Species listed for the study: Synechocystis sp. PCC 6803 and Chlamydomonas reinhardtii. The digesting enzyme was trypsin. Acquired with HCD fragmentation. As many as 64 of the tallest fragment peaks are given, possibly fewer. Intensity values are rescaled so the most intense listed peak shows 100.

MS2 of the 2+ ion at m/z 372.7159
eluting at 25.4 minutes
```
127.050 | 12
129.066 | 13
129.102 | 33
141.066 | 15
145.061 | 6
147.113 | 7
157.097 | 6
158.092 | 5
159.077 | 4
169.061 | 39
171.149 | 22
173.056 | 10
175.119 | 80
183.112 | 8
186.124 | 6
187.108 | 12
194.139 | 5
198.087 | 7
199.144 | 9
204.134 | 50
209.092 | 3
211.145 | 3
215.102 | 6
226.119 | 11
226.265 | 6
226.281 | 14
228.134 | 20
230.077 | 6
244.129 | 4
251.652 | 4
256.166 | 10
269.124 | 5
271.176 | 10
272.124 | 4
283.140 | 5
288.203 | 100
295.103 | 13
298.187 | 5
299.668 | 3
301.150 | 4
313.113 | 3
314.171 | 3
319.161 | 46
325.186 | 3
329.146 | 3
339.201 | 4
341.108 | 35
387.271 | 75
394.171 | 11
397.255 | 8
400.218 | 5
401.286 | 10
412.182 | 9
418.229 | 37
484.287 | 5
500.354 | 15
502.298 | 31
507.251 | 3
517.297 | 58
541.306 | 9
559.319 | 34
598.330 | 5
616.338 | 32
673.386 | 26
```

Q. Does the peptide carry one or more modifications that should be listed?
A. None.

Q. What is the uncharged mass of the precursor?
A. Neutral mass: 743.417 Da; formula: (m/z − 1.00728) × 2.

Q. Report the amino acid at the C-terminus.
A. The residue is lysine (K).

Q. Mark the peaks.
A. {"y1 +K": 147.113, "y2 +G": 204.134, "y3 +D": 319.161, "y4 +V": 418.229, "y5 +V": 517.297, "y7 +GV": 673.386, "b2 +AG": 129.066, "b3 +V": 228.134, "y1-18": 129.102, "y2-18": 186.124, "y2-17": 187.108, "y3-18": 301.150, "y4-18": 400.218, "internal GVV": 256.166, "internal VDG": 272.124, "internal VVD": 314.171}

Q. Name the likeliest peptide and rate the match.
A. AGVVVDGK
Estimated probability: 0.99